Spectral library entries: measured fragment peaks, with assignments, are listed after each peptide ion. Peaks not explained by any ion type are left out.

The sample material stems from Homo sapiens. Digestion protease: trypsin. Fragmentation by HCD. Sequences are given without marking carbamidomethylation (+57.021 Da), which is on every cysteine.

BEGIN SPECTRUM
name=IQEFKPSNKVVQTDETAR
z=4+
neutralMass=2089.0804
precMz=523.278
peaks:
* 101.071 [35%] (immonium Q)
* 102.055 [35%] (immonium E)
* 120.081 [77%] (immonium F)
* 175.119 [83%] (y1)
* 225.123 [13%] (b2-NH3)
* 242.149 [29%] (b2)
* 246.156 [22%] (y2)
* 347.204 [39%] (y3)
* 427.230 [36%] (internal KPSN)
* 458.233 [23%] (y4-H2O)
* 476.246 [76%] (y4)
* 526.297 [27%] (internal PSNKV)
* 591.271 [41%] (y5)
* 625.364 [21%] (internal PSNKVV)
* 692.322 [72%] (y6)
* 722.870 [12%] (y13++)
* 803.354 [25%] (y7-NH3)
* 820.379 [65%] (y7)
* 919.450 [100%] (y8)
* 1018.525 [40%] (y9)
END SPECTRUM
Confidence: 0.99

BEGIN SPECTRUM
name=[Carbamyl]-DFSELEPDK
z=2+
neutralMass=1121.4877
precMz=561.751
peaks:
* 120.081 [71%] (immonium F)
* 129.102 [8%] (y1-H2O)
* 131.046 [6%] (a1)
* 147.113 [11%] (y1)
* 159.040 [5%] (b1)
* 213.087 [9%] (internal PD)
* 235.106 [31%] (internal FS)
* 262.139 [10%] (y2)
* 306.107 [7%] (b2)
* 359.192 [100%] (y3)
* 375.130 [8%] (b3-H2O)
* 470.223 [15%] (y4-H2O)
* 488.231 [10%] (y4)
* 504.170 [10%] (b4-H2O)
* 601.317 [21%] (y5)
* 730.355 [7%] (y6)
* 817.389 [52%] (y7)
END SPECTRUM
Confidence: 0.99

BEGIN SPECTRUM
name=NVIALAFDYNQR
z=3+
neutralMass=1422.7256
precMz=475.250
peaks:
* 120.081 [100%] (immonium F)
* 136.076 [14%] (immonium Y)
* 157.134 [6%] (internal IA-CO)
* 175.120 [8%] (y1)
* 185.128 [10%] (internal IA)
* 186.124 [30%] (a2)
* 213.160 [6%] (internal VI)
* 214.118 [10%] (b2)
* 327.204 [16%] (b3)
* 398.240 [29%] (b4)
* 417.222 [29%] (y3)
* 580.284 [53%] (y4)
* 695.310 [56%] (y5)
* 842.378 [13%] (y6)
END SPECTRUM
Confidence: 0.99

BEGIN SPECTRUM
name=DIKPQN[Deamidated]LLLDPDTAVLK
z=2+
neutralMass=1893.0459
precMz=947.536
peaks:
* 129.103 [100%] (y1-H2O)
* 130.087 [5%] (y1-NH3)
* 147.113 [14%] (y1)
* 201.124 [12%] (a2)
* 226.119 [5%] (internal PQ)
* 260.198 [6%] (y2)
* 341.146 [5%] (internal PQN[Deamidated])
* 531.350 [9%] (y5)
* 582.328 [4%] (b5)
* 697.348 [13%] (b6)
* 743.429 [36%] (y7)
* 769.426 [33%] (y14++)
* 833.472 [9%] (y15++)
* 833.971 [15%] (y15++ 13C)
* 858.449 [11%] (y8)
* 1151.622 [11%] (b10)
* 1197.697 [13%] (y11)
* 1312.722 [12%] (y12)
* 1537.853 [28%] (y14)
END SPECTRUM
Confidence: 0.98